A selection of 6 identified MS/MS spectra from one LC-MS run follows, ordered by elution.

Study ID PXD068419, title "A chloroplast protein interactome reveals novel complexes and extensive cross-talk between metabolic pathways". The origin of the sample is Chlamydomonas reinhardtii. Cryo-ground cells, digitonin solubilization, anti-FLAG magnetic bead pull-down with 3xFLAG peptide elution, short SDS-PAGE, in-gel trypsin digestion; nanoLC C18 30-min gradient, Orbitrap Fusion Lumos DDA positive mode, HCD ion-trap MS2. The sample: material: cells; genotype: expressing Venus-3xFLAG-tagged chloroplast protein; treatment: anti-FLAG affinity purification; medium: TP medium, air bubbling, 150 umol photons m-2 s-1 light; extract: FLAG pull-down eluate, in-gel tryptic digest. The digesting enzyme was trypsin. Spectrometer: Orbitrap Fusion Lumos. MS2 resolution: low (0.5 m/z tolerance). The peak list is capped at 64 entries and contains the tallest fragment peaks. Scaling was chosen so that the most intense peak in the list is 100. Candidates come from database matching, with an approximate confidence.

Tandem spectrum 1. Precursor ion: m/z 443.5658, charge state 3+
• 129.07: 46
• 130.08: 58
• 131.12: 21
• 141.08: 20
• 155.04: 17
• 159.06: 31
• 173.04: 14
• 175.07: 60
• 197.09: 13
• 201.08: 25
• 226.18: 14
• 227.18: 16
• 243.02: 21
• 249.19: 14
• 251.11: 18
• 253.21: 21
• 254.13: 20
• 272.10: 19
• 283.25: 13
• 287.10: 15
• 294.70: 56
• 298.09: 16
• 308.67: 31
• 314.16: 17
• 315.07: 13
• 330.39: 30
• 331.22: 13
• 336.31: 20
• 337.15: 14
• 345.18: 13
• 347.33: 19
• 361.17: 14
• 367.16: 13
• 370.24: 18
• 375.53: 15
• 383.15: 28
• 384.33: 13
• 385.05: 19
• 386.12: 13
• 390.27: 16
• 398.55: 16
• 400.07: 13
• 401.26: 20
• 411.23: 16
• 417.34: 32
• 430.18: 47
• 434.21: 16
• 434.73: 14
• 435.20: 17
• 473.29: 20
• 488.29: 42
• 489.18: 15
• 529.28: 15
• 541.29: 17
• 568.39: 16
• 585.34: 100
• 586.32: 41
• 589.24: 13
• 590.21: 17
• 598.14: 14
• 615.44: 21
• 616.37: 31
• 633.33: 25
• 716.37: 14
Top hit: SARDWQPANKR [99%]
Mods: none; Chemical formula: C56H89N21O17; Cleavages seen: 6 of 10; Organism: Chlamydomonas reinhardtii; Order taken from the database: S1-D4, N9-K10
Peak identities:
m/z 141.08: b2-H2O
m/z 175.07: y1
m/z 308.67: b5++
m/z 417.34: y3
m/z 430.18: b4
m/z 488.29: y4
m/z 489.18: y4 13C
m/z 585.34: y5
m/z 586.32: y5 13C
m/z 616.37: b5

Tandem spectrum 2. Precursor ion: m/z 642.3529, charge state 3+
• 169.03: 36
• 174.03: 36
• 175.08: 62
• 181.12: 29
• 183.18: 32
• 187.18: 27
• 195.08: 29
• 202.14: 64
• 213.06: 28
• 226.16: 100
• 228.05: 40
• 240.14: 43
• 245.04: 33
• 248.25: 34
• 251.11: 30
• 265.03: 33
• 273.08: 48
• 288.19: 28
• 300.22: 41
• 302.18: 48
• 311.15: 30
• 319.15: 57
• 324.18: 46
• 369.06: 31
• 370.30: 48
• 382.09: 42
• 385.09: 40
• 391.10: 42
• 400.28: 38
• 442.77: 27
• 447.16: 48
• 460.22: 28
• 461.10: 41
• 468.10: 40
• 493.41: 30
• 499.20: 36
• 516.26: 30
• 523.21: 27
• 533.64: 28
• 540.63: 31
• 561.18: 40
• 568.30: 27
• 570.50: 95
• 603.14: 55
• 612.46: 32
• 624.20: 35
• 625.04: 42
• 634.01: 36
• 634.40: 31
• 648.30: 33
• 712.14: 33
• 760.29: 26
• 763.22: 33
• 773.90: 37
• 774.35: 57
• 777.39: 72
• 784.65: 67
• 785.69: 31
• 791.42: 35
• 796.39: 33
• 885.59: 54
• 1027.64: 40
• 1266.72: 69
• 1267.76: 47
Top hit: NSAVSTVPAAAATVDAVRPK [95%]
Mods: none; Chemical formula: C82H141N25O28; Cleavages seen: 10 of 19; Organism: Chlamydomonas reinhardtii; Order taken from the database: N1-S2, S5-V7, P8-A10, V14-D15, R18-K20
Peak identities:
m/z 174.03: a2
m/z 202.14: b2
m/z 226.16: y2-H2O
m/z 245.04: a3
m/z 273.08: b3
m/z 400.28: y3
m/z 499.20: y4
m/z 570.50: y5
m/z 634.01: y13++
m/z 777.39: y16++
m/z 784.65: y7
m/z 785.69: y7 13C
m/z 885.59: y8
m/z 1027.64: y10
m/z 1266.72: y13
m/z 1267.76: y13 13C

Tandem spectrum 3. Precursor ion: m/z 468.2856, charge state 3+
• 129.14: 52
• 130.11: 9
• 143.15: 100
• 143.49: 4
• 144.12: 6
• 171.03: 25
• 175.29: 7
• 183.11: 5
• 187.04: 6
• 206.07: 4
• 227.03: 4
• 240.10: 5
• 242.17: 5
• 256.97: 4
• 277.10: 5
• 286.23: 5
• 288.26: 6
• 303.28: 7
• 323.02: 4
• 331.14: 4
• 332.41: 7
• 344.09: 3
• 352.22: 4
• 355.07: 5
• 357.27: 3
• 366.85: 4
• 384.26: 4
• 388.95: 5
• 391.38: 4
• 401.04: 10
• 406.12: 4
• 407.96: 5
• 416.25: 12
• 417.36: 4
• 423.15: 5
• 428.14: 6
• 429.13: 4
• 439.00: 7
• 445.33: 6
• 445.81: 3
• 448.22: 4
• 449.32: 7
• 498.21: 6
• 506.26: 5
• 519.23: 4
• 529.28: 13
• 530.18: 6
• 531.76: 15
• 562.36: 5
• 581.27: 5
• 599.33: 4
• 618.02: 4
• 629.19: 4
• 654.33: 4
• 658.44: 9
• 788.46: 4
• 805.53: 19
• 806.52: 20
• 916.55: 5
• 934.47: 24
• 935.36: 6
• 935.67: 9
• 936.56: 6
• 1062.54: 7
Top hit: GLAVKEFELIRK [99%]
Mods: none; Chemical formula: C65H111N17O17; Cleavages seen: 9 of 11; Order taken from the database: G1-L2, R11-K12
Peak identities:
m/z 129.14: y1-H2O
m/z 143.15: a2
m/z 171.03: b2
m/z 242.17: b3
m/z 303.28: y2
m/z 416.25: y3
m/z 417.36: y3 13C
m/z 529.28: y4
m/z 530.18: y4 13C
m/z 531.76: y8++
m/z 658.44: y5
m/z 788.46: y6-NH3
m/z 805.53: y6
m/z 934.47: y7
m/z 935.36: y7 13C
m/z 1062.54: y8

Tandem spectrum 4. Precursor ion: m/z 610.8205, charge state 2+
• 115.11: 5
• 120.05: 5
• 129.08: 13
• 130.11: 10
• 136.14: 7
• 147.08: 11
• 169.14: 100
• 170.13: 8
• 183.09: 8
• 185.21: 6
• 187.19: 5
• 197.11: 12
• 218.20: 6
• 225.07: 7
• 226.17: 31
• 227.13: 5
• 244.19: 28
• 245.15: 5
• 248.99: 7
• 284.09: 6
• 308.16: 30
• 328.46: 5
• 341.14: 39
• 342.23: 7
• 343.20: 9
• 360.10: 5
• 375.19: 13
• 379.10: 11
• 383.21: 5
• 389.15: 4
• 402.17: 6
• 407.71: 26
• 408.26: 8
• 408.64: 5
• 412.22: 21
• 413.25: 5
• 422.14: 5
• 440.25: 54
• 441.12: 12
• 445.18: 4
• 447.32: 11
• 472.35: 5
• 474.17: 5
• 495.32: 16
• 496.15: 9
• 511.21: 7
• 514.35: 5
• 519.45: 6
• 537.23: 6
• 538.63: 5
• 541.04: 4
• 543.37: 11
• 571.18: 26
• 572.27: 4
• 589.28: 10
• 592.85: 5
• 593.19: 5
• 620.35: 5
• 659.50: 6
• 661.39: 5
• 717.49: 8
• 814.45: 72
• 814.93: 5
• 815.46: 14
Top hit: [Gln->pyro-Glu]-QVPVPQDVMPK [99%]
Mods: cyclisation to pyroglutamate on the N-terminus; Chemical formula: C55H89N13O16S; Cleavages seen: 6 of 10; Organism: Chlamydomonas reinhardtii; Order taken from the database: Q1-P3, P5-Q6, D7-V8
Peak identities:
m/z 129.08: y1-H2O
m/z 147.08: y1
m/z 183.09: a2
m/z 226.17: y2-H2O
m/z 244.19: y2
m/z 308.16: b3
m/z 375.19: y3
m/z 389.15: b4-H2O
m/z 407.71: y7++
m/z 589.28: y5
m/z 814.45: y7

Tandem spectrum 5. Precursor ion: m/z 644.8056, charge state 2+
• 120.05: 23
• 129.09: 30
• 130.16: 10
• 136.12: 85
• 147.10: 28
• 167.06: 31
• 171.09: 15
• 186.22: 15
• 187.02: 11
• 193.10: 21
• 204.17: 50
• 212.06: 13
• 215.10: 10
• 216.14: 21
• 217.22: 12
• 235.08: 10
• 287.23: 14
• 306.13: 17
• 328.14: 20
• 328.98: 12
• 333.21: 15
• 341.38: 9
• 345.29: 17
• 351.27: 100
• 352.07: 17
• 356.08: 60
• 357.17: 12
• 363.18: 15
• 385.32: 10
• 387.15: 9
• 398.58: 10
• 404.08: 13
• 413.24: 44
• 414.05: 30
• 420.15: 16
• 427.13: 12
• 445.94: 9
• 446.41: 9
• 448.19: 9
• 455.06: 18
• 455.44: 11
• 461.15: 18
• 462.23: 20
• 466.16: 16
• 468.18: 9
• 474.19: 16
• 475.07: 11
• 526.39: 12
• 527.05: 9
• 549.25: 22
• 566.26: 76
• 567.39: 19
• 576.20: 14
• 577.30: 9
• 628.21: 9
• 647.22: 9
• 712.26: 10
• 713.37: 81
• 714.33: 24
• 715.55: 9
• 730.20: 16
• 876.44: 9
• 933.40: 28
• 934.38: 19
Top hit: [Gln->pyro-Glu]-QMLGYFSQFGK [99%]
Mods: cyclisation to pyroglutamate on the N-terminus; Chemical formula: C61H85N13O16S; Cleavages seen: 7 of 10; Organism: Chlamydomonas reinhardtii; Order taken from the database: Q1-L3, S7-Q8
Peak identities:
m/z 120.05: imm F
m/z 129.09: y1-H2O
m/z 136.12: imm Y
m/z 147.10: y1
m/z 204.17: y2
m/z 215.10: a2
m/z 328.14: a3
m/z 333.21: y3-H2O
m/z 351.27: y3
m/z 356.08: b3
m/z 357.17: b3 13C
m/z 413.24: b4
m/z 462.23: y4-NH3
m/z 549.25: y5-NH3
m/z 566.26: y5
m/z 567.39: y5 13C
m/z 576.20: b5
m/z 713.37: y6
m/z 714.33: y6 13C
m/z 876.44: y7
m/z 933.40: y8
m/z 934.38: y8 13C

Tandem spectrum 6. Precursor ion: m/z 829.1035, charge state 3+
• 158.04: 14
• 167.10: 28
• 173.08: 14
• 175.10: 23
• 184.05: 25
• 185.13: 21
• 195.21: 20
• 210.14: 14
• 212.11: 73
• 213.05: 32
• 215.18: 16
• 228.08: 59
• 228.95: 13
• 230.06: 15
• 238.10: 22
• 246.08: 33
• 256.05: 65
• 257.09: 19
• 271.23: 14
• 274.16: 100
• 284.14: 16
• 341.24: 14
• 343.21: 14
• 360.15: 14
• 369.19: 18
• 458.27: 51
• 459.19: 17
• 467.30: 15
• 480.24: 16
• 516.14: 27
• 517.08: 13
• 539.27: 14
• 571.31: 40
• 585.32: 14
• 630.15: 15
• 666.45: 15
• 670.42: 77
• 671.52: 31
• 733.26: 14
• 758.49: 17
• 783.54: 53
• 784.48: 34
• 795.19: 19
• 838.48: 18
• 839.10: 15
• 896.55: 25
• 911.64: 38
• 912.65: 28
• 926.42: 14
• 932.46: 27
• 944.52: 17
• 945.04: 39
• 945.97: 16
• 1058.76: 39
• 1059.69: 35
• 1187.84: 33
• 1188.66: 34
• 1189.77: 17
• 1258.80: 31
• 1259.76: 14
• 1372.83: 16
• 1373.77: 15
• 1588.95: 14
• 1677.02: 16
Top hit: DGTLPNPDSTDNAEFKIVLGLIR [99%]
Mods: none; Chemical formula: C109H177N29O37; Cleavages seen: 15 of 22; Organism: Chlamydomonas reinhardtii; Order taken from the database: D1-G2, L4-N6, P7-D8, T10-D11, G20-I22
Peak identities:
m/z 158.04: y1-NH3
m/z 173.08: b2
m/z 175.10: y1
m/z 246.08: a3
m/z 256.05: b3-H2O
m/z 271.23: y2-NH3
m/z 274.16: b3
m/z 369.19: b4-H2O
m/z 458.27: y4
m/z 459.19: y4 13C
m/z 571.31: y5
m/z 630.15: y11++ or y17+++
m/z 670.42: y6
m/z 671.52: y6 13C
m/z 783.54: y7
m/z 784.48: y7 13C
m/z 795.19: y14++
m/z 838.48: y15++
m/z 911.64: y8
m/z 912.65: y8 13C
m/z 944.52: y17++
m/z 1058.76: y9
m/z 1187.84: y10
m/z 1258.80: y11
m/z 1259.76: y11 13C
m/z 1372.83: y12
m/z 1373.77: y12 13C
m/z 1588.95: y14